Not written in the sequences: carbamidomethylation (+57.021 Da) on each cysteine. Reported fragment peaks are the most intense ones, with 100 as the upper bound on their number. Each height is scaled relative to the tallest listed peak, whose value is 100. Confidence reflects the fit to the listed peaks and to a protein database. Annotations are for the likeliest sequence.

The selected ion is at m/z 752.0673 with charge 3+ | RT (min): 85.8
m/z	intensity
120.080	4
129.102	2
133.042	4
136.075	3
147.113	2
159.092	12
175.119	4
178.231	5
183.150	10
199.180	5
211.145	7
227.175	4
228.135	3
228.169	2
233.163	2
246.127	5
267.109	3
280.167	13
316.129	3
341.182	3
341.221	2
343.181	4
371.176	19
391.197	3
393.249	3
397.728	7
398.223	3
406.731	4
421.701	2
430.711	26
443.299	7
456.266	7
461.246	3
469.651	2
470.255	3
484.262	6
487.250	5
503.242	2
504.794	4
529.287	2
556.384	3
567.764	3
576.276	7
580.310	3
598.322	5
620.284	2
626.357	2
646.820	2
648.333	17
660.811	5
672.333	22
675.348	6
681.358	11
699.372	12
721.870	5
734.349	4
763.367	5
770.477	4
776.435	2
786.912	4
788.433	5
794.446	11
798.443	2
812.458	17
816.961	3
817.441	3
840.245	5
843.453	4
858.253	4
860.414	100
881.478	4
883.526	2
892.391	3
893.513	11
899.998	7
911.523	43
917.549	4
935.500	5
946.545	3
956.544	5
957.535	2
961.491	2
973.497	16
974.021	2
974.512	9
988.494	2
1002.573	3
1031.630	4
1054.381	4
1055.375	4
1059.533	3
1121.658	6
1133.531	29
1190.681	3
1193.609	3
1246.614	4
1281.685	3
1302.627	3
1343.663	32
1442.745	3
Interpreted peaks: {"y8": 860.414, "b9": 911.523, "y12": 1343.663, "y10": 1133.531, "y8++": 430.711, "y12++": 672.333, "internal PIC": 371.176, "b8": 812.458, "y6": 648.333, "y9": 973.497, "b7": 699.372, "b9-H2O": 893.513, "b8-H2O": 794.446, "b7-H2O": 681.358, "internal PI-CO": 183.150, "internal PI": 211.145, "b11": 1121.658, "internal PICL": 484.262, "b6": 598.322, "y13++": 721.870, "y7": 763.367, "y9++": 487.250, "imm. C(cam)": 133.042, "y11": 1246.614, "y1": 175.119, "b6-H2O": 580.310, "b12": 1281.685, "y13": 1442.745, "b5": 470.255, "y3": 391.197, "y8-H2O++": 421.701, "a9": 883.526}
Proposed sequence: PATLSQTIVPICLPDSGLSER, high
Formula: C97H164N26O33S
Monoisotopic mass: 2253.1675 Da
Explained intensity: 62%
Backbone bonds with an ion: 13 of 20
Precursor neutral mass: 2253.180 Da
Residues whose order the peaks leave open: P1-S5, S16-L18, S19-E20

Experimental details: The protein sample was treated with trypsin for digestion. Spectra from Orbitrap Fusion Lumos, fragmentation method HCD.